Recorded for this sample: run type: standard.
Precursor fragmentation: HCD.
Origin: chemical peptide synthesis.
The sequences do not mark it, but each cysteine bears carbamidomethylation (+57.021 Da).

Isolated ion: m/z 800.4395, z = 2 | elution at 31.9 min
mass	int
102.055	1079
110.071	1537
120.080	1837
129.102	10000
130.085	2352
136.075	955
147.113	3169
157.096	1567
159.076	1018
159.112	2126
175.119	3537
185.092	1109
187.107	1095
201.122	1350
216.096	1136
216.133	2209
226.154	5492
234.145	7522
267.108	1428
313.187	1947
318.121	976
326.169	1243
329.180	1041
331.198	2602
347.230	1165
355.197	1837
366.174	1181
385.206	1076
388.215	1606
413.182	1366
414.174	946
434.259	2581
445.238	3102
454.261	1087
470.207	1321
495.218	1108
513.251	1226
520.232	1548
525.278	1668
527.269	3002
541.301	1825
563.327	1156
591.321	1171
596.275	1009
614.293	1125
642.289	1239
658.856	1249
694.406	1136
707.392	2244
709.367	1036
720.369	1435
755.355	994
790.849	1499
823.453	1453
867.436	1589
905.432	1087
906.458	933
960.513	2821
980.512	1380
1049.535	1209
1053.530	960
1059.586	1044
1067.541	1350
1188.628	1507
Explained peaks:
147.113 → y1
234.145 → y2
347.230 → y3
434.259 → y4
694.406 → y6
823.453 → y7
960.513 → y8
1059.586 → y9
1188.628 → y10
658.856 → y11^2
707.392 → y12^2
187.107 → b2
541.301 → b5
906.458 → b8
1053.530 → b9
527.269 → b9^2
129.102 → y1-H2O
130.085 → y1-NH3
216.133 → y2-H2O
159.112 → a2
313.187 → int(SPK)
355.197 → int(PKE)
366.174 → int(EVH)
414.174 → int(HEF)
495.218 → int(EVHE)
591.321 → int(PKEVH)
720.369 → int(PKEVHE)
102.055 → imm. E
110.071 → imm. H
120.080 → imm. F
Best candidate: VSPKEVHEFISISK, probability 0.99
Modifications: none | Molecular formula: C73H118N18O22 | Monoisotopic mass: 1598.8668 Da | Mass error: -1.5 ppm | Backbone bonds with an ion: 12 of 13 | Precursor neutral mass: 1598.864 Da